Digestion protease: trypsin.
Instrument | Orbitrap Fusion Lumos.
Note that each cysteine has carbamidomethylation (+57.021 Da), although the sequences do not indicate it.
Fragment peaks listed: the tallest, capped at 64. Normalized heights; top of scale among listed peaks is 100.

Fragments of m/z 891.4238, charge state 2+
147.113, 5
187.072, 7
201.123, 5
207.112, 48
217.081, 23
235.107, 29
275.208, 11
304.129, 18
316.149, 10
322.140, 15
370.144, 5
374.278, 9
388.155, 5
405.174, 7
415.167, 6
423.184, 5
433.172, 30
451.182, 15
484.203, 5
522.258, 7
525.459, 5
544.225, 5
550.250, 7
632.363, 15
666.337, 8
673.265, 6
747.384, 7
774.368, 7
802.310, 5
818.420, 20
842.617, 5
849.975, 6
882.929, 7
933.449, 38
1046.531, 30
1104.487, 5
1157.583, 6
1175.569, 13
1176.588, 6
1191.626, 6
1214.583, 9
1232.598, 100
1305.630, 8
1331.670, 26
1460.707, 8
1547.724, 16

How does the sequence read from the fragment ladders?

Given a precursor m/z of 891.4238 and a charge of 2+, the neutral mass equals 1780.833 Da.

Take water plus a proton (19.018) as the start and read the y series from the C-terminus:
y1 147.113: +128.095 = K
y2 275.208: +128.095 = K
y3 374.278: +99.070 = V
y5 632.363: +258.085 = possibly E + E
y6 747.384: +115.021 = D
y7 818.420: +71.036 = A
y8 933.449: +115.029 = D
y9 1046.531: +113.082 = L/I
y10 1175.569: +129.038 = E
y11 1232.598: +57.029 = G
y12 1331.670: +99.072 = V
y13 1460.707: +129.037 = E
y14 1547.724: +87.017 = S
MH+ exceeds the last y ion by 234.12, corresponding to a gap, perhaps A + Y, or F + S, or H + P

For the b series, read from the N-terminus and start from a proton (1.007):
b2 235.107: +234.100 = a gap, perhaps A + Y, or F + S, or H + P
b3 322.140: +87.033 = S
b4 451.182: +129.042 = E
b5 550.250: +99.068 = V

The steps fix [234.100]SEVGELDAD[258.085]VKK, where a mass stands for residues that they leave open. L is written for L/I.

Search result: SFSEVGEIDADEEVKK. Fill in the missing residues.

234.100: SF, 234.100 by calculation
258.085: EE, 258.085 by calculation
The peptide's calculated mass is 1780.837 Da.

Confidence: confident, 99%
Marked peaks: [(147.113, "y1"), (275.208, "y2"), (374.278, "y3"), (632.363, "y5"), (747.384, "y6"), (818.420, "y7"), (933.449, "y8"), (1046.531, "y9"), (1175.569, "y10"), (1232.598, "y11"), (1331.670, "y12"), (666.337, "y12^2"), (1460.707, "y13"), (1547.724, "y14"), (774.368, "y14^2"), (235.107, "b2"), (322.140, "b3"), (451.182, "b4"), (550.250, "b5"), (1157.583, "y10-H2O"), (1214.583, "y11-H2O"), (304.129, "b3-H2O"), (433.172, "b4-H2O"), (207.112, "a2"), (423.184, "a4"), (522.258, "a5"), (187.072, "internal GE"), (217.081, "internal SE"), (316.149, "internal SEV")]